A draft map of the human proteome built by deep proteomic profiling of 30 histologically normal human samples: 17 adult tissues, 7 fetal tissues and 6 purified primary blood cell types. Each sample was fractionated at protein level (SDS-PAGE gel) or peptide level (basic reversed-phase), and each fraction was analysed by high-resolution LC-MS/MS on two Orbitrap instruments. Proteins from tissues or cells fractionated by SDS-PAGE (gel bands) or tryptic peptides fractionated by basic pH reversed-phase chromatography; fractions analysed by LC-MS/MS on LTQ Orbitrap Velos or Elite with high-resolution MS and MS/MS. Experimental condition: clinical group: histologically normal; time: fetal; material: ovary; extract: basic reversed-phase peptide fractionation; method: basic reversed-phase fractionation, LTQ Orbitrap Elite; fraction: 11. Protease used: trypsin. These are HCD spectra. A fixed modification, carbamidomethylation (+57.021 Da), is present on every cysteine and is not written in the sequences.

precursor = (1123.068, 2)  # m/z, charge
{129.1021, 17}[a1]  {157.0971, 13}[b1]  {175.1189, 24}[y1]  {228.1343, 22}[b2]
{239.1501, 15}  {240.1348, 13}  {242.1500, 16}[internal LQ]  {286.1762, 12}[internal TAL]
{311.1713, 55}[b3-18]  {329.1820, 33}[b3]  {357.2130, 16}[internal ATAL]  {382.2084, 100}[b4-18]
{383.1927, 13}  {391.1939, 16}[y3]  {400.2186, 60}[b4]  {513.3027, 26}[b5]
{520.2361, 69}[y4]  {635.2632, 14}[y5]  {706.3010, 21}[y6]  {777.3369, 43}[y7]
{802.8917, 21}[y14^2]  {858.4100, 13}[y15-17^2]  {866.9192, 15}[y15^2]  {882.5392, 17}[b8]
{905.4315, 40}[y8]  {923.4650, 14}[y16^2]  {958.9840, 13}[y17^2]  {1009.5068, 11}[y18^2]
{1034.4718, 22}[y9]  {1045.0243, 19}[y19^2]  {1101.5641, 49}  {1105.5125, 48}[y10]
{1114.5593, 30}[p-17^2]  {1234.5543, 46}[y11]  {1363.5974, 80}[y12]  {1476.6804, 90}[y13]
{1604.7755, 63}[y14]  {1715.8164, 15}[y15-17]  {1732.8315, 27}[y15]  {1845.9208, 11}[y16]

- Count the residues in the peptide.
  20 amino acid residues.

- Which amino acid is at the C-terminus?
  R, that is, arginine.

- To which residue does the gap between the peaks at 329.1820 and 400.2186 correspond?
  gap=71.0366; residue=alanine (A); residue mass=71.0371

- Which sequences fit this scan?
  (carb)-LATALQKLEEAEKAADESER
Confidence: near certain, 99%

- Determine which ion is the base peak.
  The ion observed at m/z 382.2084 is b4-18. It represents the first 4 residues (LATA), charge 1+ after loss of water.

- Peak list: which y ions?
  y1, y3, y4, y5, y6, y7, y8, y9, y10, y11, y12, y13, y14, y15, y16, y17, y18 and y19.

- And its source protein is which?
  Tropomyosin beta chain (TPM2, P07951), residues 106 to 125; number of other genes with the same peptide: 3.

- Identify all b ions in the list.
  b1, b2, b3, b4, b5 and b8.